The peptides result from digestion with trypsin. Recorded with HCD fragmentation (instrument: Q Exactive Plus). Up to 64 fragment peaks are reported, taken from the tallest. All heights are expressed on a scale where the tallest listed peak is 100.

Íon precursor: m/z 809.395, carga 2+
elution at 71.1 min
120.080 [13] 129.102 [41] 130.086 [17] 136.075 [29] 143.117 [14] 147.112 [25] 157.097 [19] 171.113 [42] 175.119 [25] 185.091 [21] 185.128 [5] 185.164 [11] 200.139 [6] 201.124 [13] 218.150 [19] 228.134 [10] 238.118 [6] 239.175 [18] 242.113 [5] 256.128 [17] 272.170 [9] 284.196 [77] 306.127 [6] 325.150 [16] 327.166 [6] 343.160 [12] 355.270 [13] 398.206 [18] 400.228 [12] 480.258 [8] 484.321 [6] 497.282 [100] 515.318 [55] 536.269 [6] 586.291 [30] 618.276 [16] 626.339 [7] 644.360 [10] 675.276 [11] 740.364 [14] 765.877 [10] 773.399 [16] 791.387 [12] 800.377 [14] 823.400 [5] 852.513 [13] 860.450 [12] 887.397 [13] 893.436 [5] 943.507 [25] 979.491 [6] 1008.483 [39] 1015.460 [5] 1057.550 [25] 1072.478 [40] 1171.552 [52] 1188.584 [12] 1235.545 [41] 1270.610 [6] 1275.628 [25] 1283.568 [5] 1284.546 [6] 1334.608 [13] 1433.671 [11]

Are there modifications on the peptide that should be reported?
The answer is no.

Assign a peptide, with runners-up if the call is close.
SPGTSMNGLEEPSIAK
How sure: high, 99%

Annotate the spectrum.
y1 147.11 | y2 218.15 | y5 515.32 | y6 644.36 | y7 773.40 | y9 943.51 | y10 1057.55 | y11 1188.58 | y12 1275.63 | y15++ 765.88 | b2 185.09 | b3 242.11 | b4 343.16 | b7 675.28 | y1-H2O 129.10 | y1-NH3 130.09 | y2-H2O 200.14 | y2-NH3 201.12 | y11-NH3++ 586.29 | b4-H2O 325.15 | a2 157.10 | int. PGT-H2O 238.12 | int. PGT 256.13
Apparently also in the isolation window: VALVYGQM[Oxidation]NEPPGAR (2+), giving b2 171.11 | y1 175.12 | b3 284.20 | y4 400.23 | y5 497.28 | y7 740.36 | y8 887.40 | y9 1015.46 | y10 1072.48 | y11 1235.55 | y12 1334.61